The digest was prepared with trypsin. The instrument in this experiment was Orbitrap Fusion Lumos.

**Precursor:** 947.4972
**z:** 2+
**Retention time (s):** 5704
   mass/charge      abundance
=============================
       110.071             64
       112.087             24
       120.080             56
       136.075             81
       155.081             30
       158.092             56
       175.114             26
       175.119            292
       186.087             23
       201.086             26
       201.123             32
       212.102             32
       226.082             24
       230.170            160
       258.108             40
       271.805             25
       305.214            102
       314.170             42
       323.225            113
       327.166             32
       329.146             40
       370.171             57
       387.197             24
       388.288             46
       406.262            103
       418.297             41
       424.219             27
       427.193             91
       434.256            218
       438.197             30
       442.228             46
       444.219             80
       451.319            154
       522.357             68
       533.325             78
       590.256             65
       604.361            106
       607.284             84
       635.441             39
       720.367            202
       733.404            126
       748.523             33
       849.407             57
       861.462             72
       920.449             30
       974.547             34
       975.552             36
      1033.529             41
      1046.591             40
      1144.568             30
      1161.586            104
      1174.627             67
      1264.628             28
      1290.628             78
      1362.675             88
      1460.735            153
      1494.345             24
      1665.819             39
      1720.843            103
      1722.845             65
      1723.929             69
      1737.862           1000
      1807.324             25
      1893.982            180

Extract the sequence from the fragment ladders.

For the precursor at m/z 947.4972 in charge state 2+, the neutral mass is 1892.980 Da.

y series, read from the C-terminus, starting from water plus a proton (19.018):
y1 175.119: +156.101 = R
y3 387.197: +212.078 = possibly D + P
y4 444.219: +57.022 = G
y5 607.284: +163.065 = Y
y6 720.367: +113.083 = L/I
y7 849.407: +129.040 = E
y8 920.449: +71.042 = A
y9 1033.529: +113.080 = L/I
y10 1161.586: +128.057 = Q
y11 1290.628: +129.042 = E
y13 1460.735: +170.107 = possibly A + V, or G + L/I
Delta mass, final y ion to intact peptide (MH+): 433.25 = E with the terminal +304.21

b series (read from the N-terminus; start 1.007, a proton):
b1 434.256: +433.249 = E with the terminal +304.21
b2 533.325: +99.069 = V
b3 604.361: +71.036 = A
b4 733.404: +129.043 = E
b5 861.462: +128.058 = Q
b6 974.547: +113.085 = L/I
b8 1174.627: +200.080 = possibly A + E

Sequence with mass gaps: (tmtpro)-EVAEQLAELYG[gap 212.078]R. Each L may be isoleucine.

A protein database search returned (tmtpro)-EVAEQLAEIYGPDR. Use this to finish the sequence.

212.078: PD, 212.080 by calculation
The peptide's calculated mass is 1892.980 Da.

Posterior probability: 0.99
Fragment ions:
mz,ion
112.087,imm(R-NH3)
136.075,imm(Y)
155.081,int GP
158.092,y1-NH3
175.119,y1
201.086,int AE
258.108,int EQ
305.214,tag ion
314.170,int LAE
329.146,int AEQ
370.171,y3-NH3
387.197,y3
406.262,a1
427.193,y4-NH3
434.256,b1
442.228,int AEQL
444.219,y4
533.325,b2
590.256,y5-NH3
604.361,b3
607.284,y5
720.367,y6
733.404,b4
849.407,y7
861.462,b5
920.449,y8
974.547,b6
975.552,b6 isotope
1033.529,y9
1144.568,y10-NH3
1161.586,y10
1174.627,b8
1290.628,y11
1460.735,y13
1893.982,precursor